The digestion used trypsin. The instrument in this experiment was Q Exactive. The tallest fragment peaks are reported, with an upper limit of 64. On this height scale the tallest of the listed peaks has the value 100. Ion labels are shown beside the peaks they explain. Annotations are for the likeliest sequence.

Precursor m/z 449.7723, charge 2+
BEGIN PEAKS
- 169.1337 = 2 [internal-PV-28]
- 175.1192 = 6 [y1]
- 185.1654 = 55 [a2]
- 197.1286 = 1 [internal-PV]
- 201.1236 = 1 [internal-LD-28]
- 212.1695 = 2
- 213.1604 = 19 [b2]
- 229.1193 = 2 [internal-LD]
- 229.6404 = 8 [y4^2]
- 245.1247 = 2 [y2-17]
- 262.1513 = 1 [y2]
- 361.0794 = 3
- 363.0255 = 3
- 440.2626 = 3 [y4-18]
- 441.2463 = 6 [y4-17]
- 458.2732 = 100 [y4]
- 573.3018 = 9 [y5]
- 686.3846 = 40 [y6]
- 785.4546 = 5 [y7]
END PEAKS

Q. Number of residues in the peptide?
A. 8 residues in total.

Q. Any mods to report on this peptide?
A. Modifications to report: none.

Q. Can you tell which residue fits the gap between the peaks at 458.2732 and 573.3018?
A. A residue mass of 115.0269, that of aspartate (D), matches the observed gap of 115.0286.

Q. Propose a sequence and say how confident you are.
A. LVLDPVSR 0.99

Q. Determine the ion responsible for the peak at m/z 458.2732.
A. The ion observed at m/z 458.2732 is y4. It represents the last 4 residues (PVSR), charge 1+.

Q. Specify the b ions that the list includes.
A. b2.

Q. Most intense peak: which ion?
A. The identity of the m/z 458.2732 peak is y4: the last 4 residues (PVSR), charge 1+.